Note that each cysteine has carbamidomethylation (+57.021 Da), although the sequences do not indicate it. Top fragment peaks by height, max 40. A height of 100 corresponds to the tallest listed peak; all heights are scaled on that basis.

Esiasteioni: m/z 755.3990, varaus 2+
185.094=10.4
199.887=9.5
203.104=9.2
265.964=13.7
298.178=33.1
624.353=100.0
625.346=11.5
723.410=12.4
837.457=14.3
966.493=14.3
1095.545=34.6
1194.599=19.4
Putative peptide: TTLVEENVPAPSPR (99%)
Precursor error: -0.0 ppm; Bonds covered: 7 of 13; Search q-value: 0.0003; Residues the ladder does not order: P9-R14
Fragment assignments:
b(2)-H2O	185.094
b(2)	203.104
b(3)-H2O	298.178
y(6)	624.353
y(7)	723.410
y(8)	837.457
y(9)	966.493
y(10)	1095.545
y(11)	1194.599

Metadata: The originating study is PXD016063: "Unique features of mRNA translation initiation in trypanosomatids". Organisms in this study: Leishmania tarentolae and Trypanosoma cruzi strain CL Brener. Digestion protease: trypsin. For these measurements the instrument was Q Exactive.